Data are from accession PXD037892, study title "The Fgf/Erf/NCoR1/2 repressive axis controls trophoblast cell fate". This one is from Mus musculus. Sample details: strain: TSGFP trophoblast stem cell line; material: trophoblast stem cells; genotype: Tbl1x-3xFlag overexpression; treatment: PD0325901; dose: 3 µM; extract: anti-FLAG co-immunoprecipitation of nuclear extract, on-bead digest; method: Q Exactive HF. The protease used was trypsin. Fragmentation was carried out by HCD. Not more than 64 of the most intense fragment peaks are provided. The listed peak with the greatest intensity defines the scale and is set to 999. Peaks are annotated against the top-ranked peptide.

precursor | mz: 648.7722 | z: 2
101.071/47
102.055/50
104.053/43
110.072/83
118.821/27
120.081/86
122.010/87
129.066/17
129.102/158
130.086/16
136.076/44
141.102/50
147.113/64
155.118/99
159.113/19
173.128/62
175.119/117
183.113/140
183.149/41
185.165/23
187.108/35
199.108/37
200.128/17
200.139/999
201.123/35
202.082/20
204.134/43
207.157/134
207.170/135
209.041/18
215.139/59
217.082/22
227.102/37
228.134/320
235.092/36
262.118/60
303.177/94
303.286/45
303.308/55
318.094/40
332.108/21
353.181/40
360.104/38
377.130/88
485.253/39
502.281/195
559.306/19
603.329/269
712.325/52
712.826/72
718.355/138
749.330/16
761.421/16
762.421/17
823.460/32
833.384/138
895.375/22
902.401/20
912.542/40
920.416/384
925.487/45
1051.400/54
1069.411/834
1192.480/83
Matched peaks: 104.053 immonium M | 175.119 y1 | 199.108 TP internal | 200.139 a2 | 217.082 DT internal | 228.134 b2 | 318.094 SDD internal | 332.108 DDT internal | 360.104 b3-NH3 | 377.130 b3 | 485.253 y4-NH3 | 502.281 y4 | 603.329 y5 | 718.355 y6 | 833.384 y7 | 902.401 y8-H2O | 920.416 y8 | 1051.400 y9-H2O | 1069.411 y9
Candidate sequences:
1. NLC[Methylthio]SDDTPMVR, 99%
Elemental formula: C50H85N15O19S3
Calculated mass: 1295.5308 Da
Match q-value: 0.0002
Precursor neutral mass: 1295.530 Da